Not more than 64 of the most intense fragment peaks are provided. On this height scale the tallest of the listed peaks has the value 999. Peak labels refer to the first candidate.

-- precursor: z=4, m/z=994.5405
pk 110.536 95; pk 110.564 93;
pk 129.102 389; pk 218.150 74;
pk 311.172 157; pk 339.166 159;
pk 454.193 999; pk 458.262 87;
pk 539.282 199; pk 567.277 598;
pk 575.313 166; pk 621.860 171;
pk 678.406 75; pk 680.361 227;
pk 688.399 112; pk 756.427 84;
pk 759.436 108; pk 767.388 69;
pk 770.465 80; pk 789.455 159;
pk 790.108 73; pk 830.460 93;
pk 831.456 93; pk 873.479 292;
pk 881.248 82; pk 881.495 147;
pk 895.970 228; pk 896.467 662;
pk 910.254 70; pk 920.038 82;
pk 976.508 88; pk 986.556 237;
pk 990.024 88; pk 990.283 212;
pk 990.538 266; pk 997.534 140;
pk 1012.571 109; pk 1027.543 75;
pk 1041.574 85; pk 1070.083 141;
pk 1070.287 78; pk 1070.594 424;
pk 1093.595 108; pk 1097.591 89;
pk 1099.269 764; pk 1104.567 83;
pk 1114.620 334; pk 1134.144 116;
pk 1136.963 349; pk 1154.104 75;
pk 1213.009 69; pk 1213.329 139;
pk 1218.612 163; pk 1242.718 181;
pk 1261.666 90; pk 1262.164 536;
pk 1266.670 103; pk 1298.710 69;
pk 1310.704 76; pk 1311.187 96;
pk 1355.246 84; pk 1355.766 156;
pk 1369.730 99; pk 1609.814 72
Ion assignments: y(2) at 218.150 | y(5) at 575.313 | y(6) at 688.399 | y(7) at 759.436 | y(8) at 873.479 | y(9) at 986.556 | y(10) at 1114.620 | y(11) at 1242.718 | y(11)^2+ at 621.860 | y(12)^2+ at 678.406 | y(14)^2+ at 770.465 | y(17)^2+ at 920.038 | y(19)^2+ at 1012.571 | y(20)^2+ at 1070.083 | y(21)^2+ at 1134.144 | y(21)^3+ at 756.427 | y(22)^3+ at 789.455 | y(24)^2+ at 1298.710 | y(25)^2+ at 1355.246 | y(31)^3+ at 1099.269 | y(32)^3+ at 1136.963 | y(34)^3+ at 1213.009 | b(3) at 339.166 | b(4) at 454.193 | b(5) at 567.277 | b(6) at 680.361 | b(7) at 767.388 | b(12) at 1266.670 | b(15) at 1609.814 | b(18)^2+ at 976.508 | b(21)^2+ at 1104.567 | b(22)^2+ at 1154.104 | b(23)^2+ at 1218.612 | y(1)-H2O at 129.102 | y(10)-NH3 at 1097.591 | a(3) at 311.172 | a(5) at 539.282 | p-H2O^4+ at 990.024 | p-NH3^4+ at 990.283 | p-NH3^4+ isotope at 990.538
Candidate: (pyro)-QNIDLISSANKVLDDVKDNAAVEIAIKQLNALTQQAK (high)
Formula: C172H292N48O59 | Monoisotopic mass: 3974.1324 Da | Matched intensity: 67% | Cleavages seen: 24 of 36 | Protein match: Uncharacterized protein (Amuc_1213, B2URF3) | Taxon: Akkermansia muciniphila

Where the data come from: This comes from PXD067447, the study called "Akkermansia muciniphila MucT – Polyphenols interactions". The origin of the sample is Akkermansia muciniphila ATCC BAA-835. Conditions of this sample: strain: MucT (ATCC BAA-835); material: cells; medium: basal medium; treatment: vehicle control; time: 12 h. Peptides were produced with trypsin as the protease. Instrument and fragmentation method: Orbitrap Exploris 480, HCD.